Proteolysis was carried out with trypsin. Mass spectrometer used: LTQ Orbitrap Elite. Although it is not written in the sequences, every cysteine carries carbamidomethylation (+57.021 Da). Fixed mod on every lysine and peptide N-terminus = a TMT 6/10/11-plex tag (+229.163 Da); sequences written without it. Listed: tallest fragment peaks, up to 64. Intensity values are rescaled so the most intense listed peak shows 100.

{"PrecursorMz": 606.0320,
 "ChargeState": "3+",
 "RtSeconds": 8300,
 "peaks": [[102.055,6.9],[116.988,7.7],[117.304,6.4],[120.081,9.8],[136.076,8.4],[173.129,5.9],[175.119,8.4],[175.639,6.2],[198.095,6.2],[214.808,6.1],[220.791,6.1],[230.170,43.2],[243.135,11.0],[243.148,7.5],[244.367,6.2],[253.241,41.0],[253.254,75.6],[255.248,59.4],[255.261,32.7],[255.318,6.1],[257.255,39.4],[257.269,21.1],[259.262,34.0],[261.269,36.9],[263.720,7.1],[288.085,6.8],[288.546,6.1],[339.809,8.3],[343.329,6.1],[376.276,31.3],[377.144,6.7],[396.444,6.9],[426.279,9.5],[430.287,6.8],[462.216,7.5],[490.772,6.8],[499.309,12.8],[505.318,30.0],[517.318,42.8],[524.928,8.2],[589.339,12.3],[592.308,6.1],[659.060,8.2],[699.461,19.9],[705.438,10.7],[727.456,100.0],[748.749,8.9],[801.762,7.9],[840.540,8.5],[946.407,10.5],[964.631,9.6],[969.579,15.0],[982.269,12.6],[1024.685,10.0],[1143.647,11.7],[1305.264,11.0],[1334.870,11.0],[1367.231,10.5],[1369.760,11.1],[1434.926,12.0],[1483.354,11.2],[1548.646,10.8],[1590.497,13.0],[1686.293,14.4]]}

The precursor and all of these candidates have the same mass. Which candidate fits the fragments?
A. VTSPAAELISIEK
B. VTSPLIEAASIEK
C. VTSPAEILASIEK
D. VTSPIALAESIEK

VTSPLIEAASIEK, candidate B.

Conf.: 0.99
Ions assigned:
727.456 → b(5)
230.170 → whole tag
517.318 → b(3)
376.276 → y(1)
505.318 → y(2)
699.461 → a(5)
969.579 → b(7)
499.309 → b(3)-H2O
705.438 → y(4)
840.540 → b(6)
102.055 → immonium E
430.287 → b(2)